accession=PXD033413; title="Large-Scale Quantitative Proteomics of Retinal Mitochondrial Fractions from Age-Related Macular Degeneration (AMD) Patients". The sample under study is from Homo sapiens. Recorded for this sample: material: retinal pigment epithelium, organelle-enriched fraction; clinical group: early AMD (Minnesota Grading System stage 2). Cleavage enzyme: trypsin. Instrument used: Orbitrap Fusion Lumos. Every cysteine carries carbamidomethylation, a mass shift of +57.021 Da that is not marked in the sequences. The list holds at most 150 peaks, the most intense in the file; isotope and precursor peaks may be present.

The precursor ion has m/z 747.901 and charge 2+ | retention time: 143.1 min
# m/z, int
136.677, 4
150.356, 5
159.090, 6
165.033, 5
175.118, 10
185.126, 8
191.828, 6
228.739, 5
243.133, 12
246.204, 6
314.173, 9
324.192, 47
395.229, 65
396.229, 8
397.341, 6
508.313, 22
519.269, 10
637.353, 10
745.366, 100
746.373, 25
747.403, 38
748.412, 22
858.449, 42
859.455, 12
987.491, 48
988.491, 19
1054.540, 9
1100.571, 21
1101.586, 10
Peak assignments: 175.118 (y1), 519.269 (y4), 745.366 (y6), 858.449 (y7), 987.491 (y8), 1100.571 (y9), 324.192 (b3), 395.229 (b4), 508.313 (b5), 637.353 (b6), 185.126 (internal LA), 243.133 (internal LE), 314.173 (internal ALE), 396.229 (b4 M+1), 746.373 (y6 M+1), 859.455 (y7 M+1), 988.491 (y8 M+1)
Peptide: (pyro)-QVLALELPEALCR
Confidence: very high, 99%
Formula: C66H111N17O20S | Theoretical neutral mass: 1493.7912 Da | Cleavages seen: 7 of 12 | Protein's organism: Homo sapiens | Observed mass: 1493.787 Da | Order not shown by the fragments: Q1-L3, P8-E9, A10-C12